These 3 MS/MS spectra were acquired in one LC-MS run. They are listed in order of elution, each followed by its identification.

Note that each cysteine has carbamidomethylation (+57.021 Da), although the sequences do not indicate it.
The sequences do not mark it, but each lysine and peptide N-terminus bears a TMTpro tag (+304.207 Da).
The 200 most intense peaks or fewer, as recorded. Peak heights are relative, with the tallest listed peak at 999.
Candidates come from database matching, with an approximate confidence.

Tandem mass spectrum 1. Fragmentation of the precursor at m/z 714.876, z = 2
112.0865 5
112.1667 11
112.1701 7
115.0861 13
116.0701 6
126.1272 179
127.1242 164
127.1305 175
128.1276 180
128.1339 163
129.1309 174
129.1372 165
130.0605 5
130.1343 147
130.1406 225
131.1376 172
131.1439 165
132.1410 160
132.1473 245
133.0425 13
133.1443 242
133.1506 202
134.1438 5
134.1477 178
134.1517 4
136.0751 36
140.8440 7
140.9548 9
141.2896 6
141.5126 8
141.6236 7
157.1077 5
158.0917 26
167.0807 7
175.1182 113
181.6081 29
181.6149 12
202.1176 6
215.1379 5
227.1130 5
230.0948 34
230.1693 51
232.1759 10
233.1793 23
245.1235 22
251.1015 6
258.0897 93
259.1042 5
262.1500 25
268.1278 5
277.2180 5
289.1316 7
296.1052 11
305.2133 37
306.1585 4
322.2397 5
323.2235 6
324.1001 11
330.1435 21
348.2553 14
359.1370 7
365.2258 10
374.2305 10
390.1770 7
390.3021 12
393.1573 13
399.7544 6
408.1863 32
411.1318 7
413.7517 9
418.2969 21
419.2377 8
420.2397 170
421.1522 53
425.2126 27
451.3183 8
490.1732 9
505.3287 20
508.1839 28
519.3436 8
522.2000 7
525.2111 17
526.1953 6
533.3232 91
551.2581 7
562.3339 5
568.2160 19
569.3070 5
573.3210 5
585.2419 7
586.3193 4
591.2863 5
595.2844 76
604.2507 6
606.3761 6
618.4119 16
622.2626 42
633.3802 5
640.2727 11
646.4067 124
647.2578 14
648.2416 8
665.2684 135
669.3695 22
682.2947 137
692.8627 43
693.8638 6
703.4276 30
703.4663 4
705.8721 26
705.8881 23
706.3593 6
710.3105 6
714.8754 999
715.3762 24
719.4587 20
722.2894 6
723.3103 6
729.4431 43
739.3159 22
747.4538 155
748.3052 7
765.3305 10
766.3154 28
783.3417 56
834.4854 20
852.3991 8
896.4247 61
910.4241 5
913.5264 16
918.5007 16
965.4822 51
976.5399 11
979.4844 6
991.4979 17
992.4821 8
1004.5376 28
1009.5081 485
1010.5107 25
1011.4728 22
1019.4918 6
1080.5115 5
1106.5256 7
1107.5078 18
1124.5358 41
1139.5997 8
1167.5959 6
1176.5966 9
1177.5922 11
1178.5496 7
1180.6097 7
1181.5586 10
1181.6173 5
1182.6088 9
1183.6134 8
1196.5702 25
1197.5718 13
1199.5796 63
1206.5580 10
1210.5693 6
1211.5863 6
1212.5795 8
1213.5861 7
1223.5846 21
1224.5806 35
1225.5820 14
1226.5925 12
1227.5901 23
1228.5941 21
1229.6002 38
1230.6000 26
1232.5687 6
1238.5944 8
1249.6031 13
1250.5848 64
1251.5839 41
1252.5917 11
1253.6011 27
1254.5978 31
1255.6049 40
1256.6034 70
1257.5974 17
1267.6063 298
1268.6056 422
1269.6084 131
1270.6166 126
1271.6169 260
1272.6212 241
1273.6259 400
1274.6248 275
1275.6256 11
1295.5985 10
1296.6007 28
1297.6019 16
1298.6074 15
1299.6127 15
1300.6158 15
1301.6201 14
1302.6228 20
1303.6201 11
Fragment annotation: imm(R-NH3) = 112.09, reporter = 126.13, reporter = 127.12, reporter = 127.13, reporter = 128.13, reporter = 128.13, reporter = 129.13, reporter = 129.14, reporter = 130.13, reporter = 130.14, reporter = 131.14, reporter = 131.14, reporter = 132.14, reporter = 132.15, imm(C(cam)) = 133.04, reporter = 133.14, reporter = 133.15, reporter = 134.14, reporter = 134.15, reporter = 134.15, imm(Y) = 136.08, y1-H2O = 157.11, y1-NH3 = 158.09, y1 = 175.12, y2-NH3 = 245.12, y2 = 262.15, tag ion = 305.21, int TPC = 359.14, y3-NH3 = 408.19, int CYS = 411.13, b1 = 420.24, int PCY = 421.15, y3 = 425.21, a2 = 505.33, int PCYS = 508.18, int TPCY = 522.20, b2 = 533.32, y4-NH3 = 568.22, y4 = 585.24, a3 = 618.41, b3 = 646.41, y5-NH3 = 665.27, y5 = 682.29, parent-H2O(2+) = 705.87, parent-NH3(2+) = 706.36, parent(2+) = 714.88, parent(2+) iso1 = 715.38, a4 = 719.46, b4-H2O = 729.44, b4 = 747.45, y6-H2O = 765.33, y6-NH3 = 766.32, y6 = 783.34, y7 = 896.42, a6 = 976.54, y8-H2O = 991.50, y8-NH3 = 992.48, b6 = 1004.54, y8 = 1009.51, y8 iso1 = 1010.51, a7 = 1139.60, b7 = 1167.60
First choice: DLLTPCYSR
Posterior probability: 0.99
Lower-ranked matches: none close
Neutral mass: 1427.737 Da | Residues whose order the peaks leave open: none

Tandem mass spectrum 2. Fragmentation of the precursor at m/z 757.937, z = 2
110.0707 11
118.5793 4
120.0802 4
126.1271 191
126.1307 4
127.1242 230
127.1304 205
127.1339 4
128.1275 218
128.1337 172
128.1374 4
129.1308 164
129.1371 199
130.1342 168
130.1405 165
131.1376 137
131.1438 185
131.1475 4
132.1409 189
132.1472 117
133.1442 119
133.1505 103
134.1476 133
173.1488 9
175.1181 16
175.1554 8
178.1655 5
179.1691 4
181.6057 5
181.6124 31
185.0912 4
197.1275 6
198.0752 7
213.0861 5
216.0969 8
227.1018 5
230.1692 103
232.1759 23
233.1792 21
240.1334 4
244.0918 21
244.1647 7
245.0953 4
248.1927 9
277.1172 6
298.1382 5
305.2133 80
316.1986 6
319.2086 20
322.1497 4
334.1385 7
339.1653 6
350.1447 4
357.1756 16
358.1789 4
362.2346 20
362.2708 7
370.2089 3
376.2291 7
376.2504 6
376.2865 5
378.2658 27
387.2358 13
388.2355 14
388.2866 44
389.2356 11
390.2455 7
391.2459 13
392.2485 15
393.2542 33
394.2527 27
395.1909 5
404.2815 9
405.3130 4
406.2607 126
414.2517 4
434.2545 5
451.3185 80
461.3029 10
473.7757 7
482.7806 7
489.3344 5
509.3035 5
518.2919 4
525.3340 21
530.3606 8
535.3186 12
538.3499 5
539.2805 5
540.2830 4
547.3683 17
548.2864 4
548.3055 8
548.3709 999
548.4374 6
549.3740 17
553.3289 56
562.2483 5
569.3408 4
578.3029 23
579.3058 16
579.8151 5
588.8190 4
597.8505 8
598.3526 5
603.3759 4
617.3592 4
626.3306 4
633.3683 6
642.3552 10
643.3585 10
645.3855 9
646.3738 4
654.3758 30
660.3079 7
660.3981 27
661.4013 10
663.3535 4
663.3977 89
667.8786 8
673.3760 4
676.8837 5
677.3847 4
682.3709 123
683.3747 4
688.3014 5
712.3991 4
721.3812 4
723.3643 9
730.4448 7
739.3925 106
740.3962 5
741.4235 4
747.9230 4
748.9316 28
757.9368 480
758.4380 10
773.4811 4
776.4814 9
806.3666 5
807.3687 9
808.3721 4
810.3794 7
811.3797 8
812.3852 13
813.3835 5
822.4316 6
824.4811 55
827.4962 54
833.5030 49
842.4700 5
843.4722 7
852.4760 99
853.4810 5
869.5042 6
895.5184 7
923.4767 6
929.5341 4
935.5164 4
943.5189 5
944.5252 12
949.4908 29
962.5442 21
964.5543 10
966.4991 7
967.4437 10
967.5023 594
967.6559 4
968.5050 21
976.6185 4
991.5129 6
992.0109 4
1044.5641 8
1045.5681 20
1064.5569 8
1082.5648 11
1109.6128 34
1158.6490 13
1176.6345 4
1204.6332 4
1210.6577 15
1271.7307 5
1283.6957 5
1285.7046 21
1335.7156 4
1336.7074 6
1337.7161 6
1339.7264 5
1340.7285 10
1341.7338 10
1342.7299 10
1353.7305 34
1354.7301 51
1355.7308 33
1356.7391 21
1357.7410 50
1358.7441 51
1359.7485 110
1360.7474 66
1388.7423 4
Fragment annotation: imm(F) = 120.08, reporter = 126.13, reporter = 126.13, reporter = 127.12, reporter = 127.13, reporter = 127.13, reporter = 128.13, reporter = 128.13, reporter = 128.14, reporter = 129.13, reporter = 129.14, reporter = 130.13, reporter = 130.14, reporter = 131.14, reporter = 131.14, reporter = 131.15, reporter = 132.14, reporter = 132.15, reporter = 133.14, reporter = 133.15, reporter = 134.15, int DP-CO = 185.09, int DP = 213.09, int FE = 277.12, tag ion = 305.21, int FEG = 334.14, a1 = 378.27, b1 = 406.26, y1 = 451.32, a2 = 525.33, y2-H2O = 530.36, b2-H2O = 535.32, y2 = 548.37, y2 iso1 = 549.37, b2 = 553.33, y3-H2O = 645.39, y3-NH3 = 646.37, a3 = 654.38, y3 = 663.40, b3 = 682.37, b3 iso1 = 683.37, b4-H2O = 721.38, b4 = 739.39, b4 iso1 = 740.40, parent-H2O(2+) = 748.93, parent(2+) = 757.94, parent(2+) iso1 = 758.44, y4 = 776.48, a5 = 824.48, y5 = 833.50, b5 = 852.48, b5 iso1 = 853.48, b6-H2O = 949.49, y6 = 962.54, b6 = 967.50, b6 iso1 = 968.51, b7 = 1064.56, y7 = 1109.61
First choice: TFEGIDPK
Posterior probability: 0.99
Lower-ranked matches: none close
Neutral mass: 1513.859 Da | Residues whose order the peaks leave open: none

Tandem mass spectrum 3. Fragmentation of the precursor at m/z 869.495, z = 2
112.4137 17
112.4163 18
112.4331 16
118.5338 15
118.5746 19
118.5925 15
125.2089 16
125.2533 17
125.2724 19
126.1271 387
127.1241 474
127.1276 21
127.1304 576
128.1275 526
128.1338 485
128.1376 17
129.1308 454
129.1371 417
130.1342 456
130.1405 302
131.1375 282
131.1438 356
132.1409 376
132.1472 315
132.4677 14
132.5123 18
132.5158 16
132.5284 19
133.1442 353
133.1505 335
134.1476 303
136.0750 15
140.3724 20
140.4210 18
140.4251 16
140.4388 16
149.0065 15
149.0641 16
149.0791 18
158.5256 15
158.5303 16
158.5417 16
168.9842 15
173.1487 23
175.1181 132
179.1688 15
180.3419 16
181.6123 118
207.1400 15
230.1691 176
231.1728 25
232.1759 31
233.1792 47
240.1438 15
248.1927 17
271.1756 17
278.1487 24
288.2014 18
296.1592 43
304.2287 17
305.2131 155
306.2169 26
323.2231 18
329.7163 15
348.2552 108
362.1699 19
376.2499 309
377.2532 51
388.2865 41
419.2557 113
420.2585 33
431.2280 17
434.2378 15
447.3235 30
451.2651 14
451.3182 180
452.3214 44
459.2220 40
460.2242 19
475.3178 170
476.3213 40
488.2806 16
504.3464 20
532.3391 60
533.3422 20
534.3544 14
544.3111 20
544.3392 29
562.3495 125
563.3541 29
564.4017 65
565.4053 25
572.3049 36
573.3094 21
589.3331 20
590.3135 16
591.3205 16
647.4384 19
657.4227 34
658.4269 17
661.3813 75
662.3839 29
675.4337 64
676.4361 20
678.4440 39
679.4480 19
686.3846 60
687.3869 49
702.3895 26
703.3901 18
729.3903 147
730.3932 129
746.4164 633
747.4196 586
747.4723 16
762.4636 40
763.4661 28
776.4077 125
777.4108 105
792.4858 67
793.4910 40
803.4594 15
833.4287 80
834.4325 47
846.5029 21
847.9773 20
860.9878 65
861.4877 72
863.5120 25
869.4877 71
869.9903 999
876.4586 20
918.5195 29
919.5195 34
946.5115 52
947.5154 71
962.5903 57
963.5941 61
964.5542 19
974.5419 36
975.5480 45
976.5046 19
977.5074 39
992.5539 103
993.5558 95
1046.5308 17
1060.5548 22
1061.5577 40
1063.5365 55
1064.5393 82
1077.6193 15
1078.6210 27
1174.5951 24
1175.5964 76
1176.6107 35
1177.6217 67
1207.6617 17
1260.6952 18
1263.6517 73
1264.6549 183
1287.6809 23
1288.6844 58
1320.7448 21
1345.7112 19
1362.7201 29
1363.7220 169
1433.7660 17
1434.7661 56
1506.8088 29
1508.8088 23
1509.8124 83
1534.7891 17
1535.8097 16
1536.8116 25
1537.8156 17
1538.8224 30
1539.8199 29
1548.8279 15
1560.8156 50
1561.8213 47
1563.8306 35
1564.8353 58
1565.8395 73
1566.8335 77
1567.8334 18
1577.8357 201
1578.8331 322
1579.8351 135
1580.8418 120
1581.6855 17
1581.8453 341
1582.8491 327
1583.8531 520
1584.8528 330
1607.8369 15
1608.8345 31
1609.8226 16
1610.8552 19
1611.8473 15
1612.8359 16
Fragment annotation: reporter = 126.13, reporter = 127.12, reporter = 127.13, reporter = 127.13, reporter = 128.13, reporter = 128.13, reporter = 128.14, reporter = 129.13, reporter = 129.14, reporter = 130.13, reporter = 130.14, reporter = 131.14, reporter = 131.14, reporter = 132.14, reporter = 132.15, reporter = 133.14, reporter = 133.15, reporter = 134.15, tag ion = 305.21, tag ion iso1 = 306.22, b1 = 419.26, b1 iso1 = 420.26, y1 = 451.32, y1 iso1 = 452.32, a2 = 504.35, b2 = 532.34, b2 iso1 = 533.34, y2 = 564.40, y2 iso1 = 565.41, b3 = 661.38, b3 iso1 = 662.38, y3 = 678.44, y3 iso1 = 679.45, b4 = 776.41, b4 iso1 = 777.41, y4 = 792.49, y4 iso1 = 793.49, b5 = 833.43, b5 iso1 = 834.43, parent-NH3(2+) = 860.99, parent-NH3(2+) iso1 = 861.49, a6 = 918.52, a6 iso1 = 919.52, b6 = 946.51, y6 = 962.59, y6 iso1 = 963.59, b7 = 1060.55, y7 = 1077.62, b8 = 1174.60, b9 = 1287.68
First choice: NLEDGINNLK
Posterior probability: 0.90
Lower-ranked matches: none close
Neutral mass: 1736.975 Da | Residues whose order the peaks leave open: none
Further peaks fit a co-eluting peptide: AVSISTEPPTYLR, 2+, precursor 869.49. Ions: y1 = 175.12, y2 = 288.20, y3 = 451.27, b2 = 475.32, b3 = 562.35, b4 = 675.43, y6 = 746.42, b5 = 762.46, b6 = 863.51, y8 = 976.50, b7 = 992.55, y9 = 1063.54, y11 = 1263.65, y12 = 1362.72

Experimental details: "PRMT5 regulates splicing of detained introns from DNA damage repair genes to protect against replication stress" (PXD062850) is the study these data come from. Species of origin: Homo sapiens. The sample: material: Merkel cell carcinoma cells. The protease used was trypsin. The mass spectrometer used was Orbitrap Eclipse, with HCD as the fragmentation method.